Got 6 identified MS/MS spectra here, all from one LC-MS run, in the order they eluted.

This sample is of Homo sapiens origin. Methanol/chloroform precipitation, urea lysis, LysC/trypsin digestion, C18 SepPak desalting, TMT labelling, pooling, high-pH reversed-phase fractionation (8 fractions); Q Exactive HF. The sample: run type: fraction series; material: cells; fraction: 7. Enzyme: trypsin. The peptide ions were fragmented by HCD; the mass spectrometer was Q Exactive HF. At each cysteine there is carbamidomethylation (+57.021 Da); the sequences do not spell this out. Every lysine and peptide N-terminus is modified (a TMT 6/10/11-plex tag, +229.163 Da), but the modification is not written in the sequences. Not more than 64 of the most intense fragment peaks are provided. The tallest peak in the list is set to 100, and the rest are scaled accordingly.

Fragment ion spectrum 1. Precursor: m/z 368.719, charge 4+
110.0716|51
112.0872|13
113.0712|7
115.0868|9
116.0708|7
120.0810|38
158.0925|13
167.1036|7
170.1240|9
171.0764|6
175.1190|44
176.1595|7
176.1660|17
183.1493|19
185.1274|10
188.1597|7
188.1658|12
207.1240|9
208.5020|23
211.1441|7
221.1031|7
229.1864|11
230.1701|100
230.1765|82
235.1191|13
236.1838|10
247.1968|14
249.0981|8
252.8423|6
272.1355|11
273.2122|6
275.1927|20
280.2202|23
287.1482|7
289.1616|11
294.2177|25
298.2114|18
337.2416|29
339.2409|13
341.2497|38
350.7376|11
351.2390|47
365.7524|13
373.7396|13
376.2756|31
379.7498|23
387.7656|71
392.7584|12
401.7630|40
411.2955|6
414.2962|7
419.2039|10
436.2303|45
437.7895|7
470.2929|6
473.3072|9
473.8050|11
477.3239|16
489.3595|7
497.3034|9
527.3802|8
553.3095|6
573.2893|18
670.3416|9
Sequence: KNTPHFNR (prob. 99%)
Explained peaks: 110.0716 -> immonium H, 112.0872 -> immonium R-NH3, 120.0810 -> immonium F, 158.0925 -> y1-NH3, 175.1190 -> y1, 230.1701 -> intact tag, 272.1355 -> y2-NH3, 287.1482 -> y4 2+, 289.1616 -> y2, 294.2177 -> b1 2+, 351.2390 -> b2 2+, 392.7584 -> b3-H2O 2+, 401.7630 -> b3 2+, 419.2039 -> y3-NH3, 436.2303 -> y3, 573.2893 -> y4, 670.3416 -> y5

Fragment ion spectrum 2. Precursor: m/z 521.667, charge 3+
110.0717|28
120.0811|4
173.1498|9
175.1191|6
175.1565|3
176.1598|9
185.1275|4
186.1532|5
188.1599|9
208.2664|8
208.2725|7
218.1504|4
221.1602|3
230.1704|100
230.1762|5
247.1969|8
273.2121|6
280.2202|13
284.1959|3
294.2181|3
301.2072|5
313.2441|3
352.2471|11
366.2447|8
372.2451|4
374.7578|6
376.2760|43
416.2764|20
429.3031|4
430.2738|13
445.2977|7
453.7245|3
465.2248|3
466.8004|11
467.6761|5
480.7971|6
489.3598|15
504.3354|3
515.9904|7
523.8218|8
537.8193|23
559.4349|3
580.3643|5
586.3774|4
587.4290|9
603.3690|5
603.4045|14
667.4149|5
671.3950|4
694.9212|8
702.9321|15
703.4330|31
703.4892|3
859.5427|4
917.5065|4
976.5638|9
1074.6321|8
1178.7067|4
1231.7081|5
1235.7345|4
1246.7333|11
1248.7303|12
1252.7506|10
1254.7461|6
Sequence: KGSQTNLK (prob. 99%)
Explained peaks: 230.1704 -> intact tag, 294.2181 -> b1 2+, 366.2447 -> b3 2+, 376.2760 -> y1, 430.2738 -> b4 2+, 480.7971 -> b5 2+, 489.3598 -> y2, 515.9904 -> prec-NH3 3+, 537.8193 -> b6 2+, 559.4349 -> a1, 586.3774 -> y3-NH3, 587.4290 -> b1, 603.4045 -> y3, 703.4892 -> a3, 859.5427 -> b4, 976.5638 -> y7, 1074.6321 -> b6

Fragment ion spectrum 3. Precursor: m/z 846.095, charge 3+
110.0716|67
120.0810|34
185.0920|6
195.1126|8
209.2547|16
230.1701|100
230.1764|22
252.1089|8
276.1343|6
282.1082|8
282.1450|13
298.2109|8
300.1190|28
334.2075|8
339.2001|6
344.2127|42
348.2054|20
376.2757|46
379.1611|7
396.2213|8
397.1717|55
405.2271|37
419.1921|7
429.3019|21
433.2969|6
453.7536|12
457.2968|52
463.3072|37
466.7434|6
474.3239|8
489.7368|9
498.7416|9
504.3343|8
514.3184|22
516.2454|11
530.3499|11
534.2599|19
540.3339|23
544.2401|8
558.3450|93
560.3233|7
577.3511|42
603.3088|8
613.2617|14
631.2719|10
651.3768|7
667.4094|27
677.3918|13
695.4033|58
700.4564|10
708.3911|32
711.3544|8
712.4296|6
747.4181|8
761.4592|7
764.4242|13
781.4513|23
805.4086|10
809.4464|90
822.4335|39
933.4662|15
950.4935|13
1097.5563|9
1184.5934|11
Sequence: NLTHNPPSDFSFQNMNSK (prob. 99%)
Explained peaks: 110.0716 -> immonium H, 120.0810 -> immonium F, 185.0920 -> internal PS, 195.1126 -> internal PP, 230.1701 -> intact tag, 252.1089 -> internal HN, 276.1343 -> internal FQ, 282.1082 -> internal PSD-H2O, 282.1450 -> internal PPS, 300.1190 -> internal PSD, 339.2001 -> b4-H2O 2+, 344.2127 -> b1, 348.2054 -> b4 2+, 376.2757 -> y1, 396.2213 -> b5-H2O 2+, 397.1717 -> internal PPSD, 405.2271 -> b5 2+, 429.3019 -> a2, 453.7536 -> b6 2+, 457.2968 -> b2, 463.3072 -> y2, 466.7434 -> y6-H2O 2+, 530.3499 -> a3, 540.3339 -> b3-H2O, 544.2401 -> internal PPSDF, 558.3450 -> b3, 560.3233 -> y3-NH3, 577.3511 -> y3, 603.3088 -> b9 2+, 631.2719 -> internal PPSDFS, 667.4094 -> a4, 677.3918 -> b4-H2O, 695.4033 -> b4, 708.3911 -> y4, 711.3544 -> b11-H2O 2+, 781.4513 -> a5, 805.4086 -> y5-NH3, 809.4464 -> b5, 822.4335 -> y5, 933.4662 -> y6-NH3, 950.4935 -> y6, 1097.5563 -> y7, 1184.5934 -> y8

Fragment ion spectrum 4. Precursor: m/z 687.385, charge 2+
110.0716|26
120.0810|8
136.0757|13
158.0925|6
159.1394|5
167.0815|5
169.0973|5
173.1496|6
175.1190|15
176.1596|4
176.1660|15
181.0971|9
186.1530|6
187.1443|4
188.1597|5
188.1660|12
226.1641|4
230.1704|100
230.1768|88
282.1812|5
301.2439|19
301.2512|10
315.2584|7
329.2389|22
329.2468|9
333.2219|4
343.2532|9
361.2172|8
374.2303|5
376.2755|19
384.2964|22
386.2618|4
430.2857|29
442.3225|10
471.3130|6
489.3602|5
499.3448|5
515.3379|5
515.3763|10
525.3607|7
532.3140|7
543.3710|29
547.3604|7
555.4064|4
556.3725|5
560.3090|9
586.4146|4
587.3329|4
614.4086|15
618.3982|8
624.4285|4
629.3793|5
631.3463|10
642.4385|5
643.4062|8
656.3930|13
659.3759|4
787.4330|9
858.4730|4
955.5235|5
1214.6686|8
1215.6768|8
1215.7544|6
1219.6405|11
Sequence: LQGQMPALMR (prob. 90%)
Explained peaks: 158.0925 -> y1-NH3, 175.1190 -> y1, 230.1704 -> intact tag, 315.2584 -> a1, 343.2532 -> b1, 471.3130 -> b2, 587.3329 -> y5, 656.3930 -> b4, 787.4330 -> b5, 955.5235 -> b7

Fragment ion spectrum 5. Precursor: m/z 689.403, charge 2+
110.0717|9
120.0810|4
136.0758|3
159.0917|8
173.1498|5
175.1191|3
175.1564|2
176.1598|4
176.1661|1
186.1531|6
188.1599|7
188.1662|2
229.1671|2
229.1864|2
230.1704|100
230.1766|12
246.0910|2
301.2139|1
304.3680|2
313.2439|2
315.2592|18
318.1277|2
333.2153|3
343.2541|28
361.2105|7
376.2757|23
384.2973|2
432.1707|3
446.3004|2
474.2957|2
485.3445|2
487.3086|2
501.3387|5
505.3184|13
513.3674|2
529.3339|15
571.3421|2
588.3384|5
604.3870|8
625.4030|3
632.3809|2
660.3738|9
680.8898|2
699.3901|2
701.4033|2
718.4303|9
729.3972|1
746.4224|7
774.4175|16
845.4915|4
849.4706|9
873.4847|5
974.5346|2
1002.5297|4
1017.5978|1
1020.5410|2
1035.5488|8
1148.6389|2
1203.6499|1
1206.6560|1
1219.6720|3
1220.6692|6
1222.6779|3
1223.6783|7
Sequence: LWMNVEK (prob. 99%)
Explained peaks: 159.0917 -> immonium W, 230.1704 -> intact tag, 246.0910 -> internal MN, 315.2592 -> a1, 318.1277 -> internal WM, 343.2541 -> b1, 376.2757 -> y1, 432.1707 -> internal WMN, 487.3086 -> y2-H2O, 501.3387 -> a2, 505.3184 -> y2, 529.3339 -> b2, 604.3870 -> y3, 632.3809 -> a3, 660.3738 -> b3, 680.8898 -> prec-NH3 2+, 701.4033 -> y4-NH3, 718.4303 -> y4, 746.4224 -> a4, 774.4175 -> b4, 845.4915 -> a5, 849.4706 -> y5, 873.4847 -> b5, 974.5346 -> a6, 1002.5297 -> b6, 1035.5488 -> y6

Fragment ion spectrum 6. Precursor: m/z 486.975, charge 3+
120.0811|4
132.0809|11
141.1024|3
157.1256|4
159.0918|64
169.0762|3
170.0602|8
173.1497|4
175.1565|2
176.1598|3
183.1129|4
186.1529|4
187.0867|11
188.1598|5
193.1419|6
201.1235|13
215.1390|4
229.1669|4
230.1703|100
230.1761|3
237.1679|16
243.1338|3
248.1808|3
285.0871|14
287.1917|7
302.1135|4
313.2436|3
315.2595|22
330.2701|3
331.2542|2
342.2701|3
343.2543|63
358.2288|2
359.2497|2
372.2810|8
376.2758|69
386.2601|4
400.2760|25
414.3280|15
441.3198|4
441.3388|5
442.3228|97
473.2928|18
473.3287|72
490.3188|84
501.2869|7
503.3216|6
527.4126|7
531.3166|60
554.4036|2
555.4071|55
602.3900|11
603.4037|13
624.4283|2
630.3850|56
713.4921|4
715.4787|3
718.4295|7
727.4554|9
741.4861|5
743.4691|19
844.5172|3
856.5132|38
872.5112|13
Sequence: LVLWDINK (prob. 99%)
Explained peaks: 159.0918 -> immonium W, 230.1703 -> intact tag, 302.1135 -> internal WD, 315.2595 -> a1, 343.2543 -> b1, 359.2497 -> y1-NH3, 376.2758 -> y1, 414.3280 -> a2, 442.3228 -> b2, 473.2928 -> y2-NH3, 490.3188 -> y2, 527.4126 -> a3, 555.4071 -> b3, 603.4037 -> y3, 713.4921 -> a4, 718.4295 -> y4, 741.4861 -> b4, 856.5132 -> b5